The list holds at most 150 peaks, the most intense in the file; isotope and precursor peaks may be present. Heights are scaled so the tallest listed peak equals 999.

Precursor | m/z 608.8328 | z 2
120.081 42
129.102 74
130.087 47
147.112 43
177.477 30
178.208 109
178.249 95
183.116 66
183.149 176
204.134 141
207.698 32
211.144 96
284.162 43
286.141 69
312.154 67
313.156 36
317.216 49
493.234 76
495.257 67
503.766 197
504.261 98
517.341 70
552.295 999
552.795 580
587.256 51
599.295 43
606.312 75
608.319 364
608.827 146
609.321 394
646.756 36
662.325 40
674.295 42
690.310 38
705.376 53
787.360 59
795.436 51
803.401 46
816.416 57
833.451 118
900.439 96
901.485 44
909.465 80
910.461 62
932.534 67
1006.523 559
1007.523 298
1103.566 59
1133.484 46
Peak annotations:
- 147.112: y1+
- 204.134: y2+
- 317.216: y3+
- 517.341: y5+
- 795.436: y7+
- 909.465: y8+
- 1006.523: y9+
- 503.766: y9++
- 1103.566: y10+
- 552.295: y10++
- 211.144: b2+
- 787.360: b7+
- 900.439: b8+
- 129.102: y1-H2O+
- 130.087: y1-NH3+
- 495.257: y9-NH3++
- 183.149: a2+
- 608.827: p++
- 690.310: internal-PNYDSL
- 552.795: y10++ 13C
- 910.461: y8+ 13C
- 1007.523: y9+ 13C
ID: IPPNYDSLLGK
Match probability: 99%
Molecular formula: C56H89N13O17
Calculated monoisotopic mass: 1215.6499 Da
Precursor mass error: +0.9 ppm
Bond coverage: 9 of 10
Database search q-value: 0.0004
Measured neutral mass: 1215.651 Da
Order not fixed by the main ion series: Y5-D6

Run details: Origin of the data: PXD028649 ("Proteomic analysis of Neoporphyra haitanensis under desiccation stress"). organism=Pyropia haitanensis. Recorded for this sample: material: thalli; treatment: desiccation to 5% relative water content. Cleaved with trypsin. Spectra were acquired by HCD fragmentation; the instrument was Orbitrap Fusion Lumos.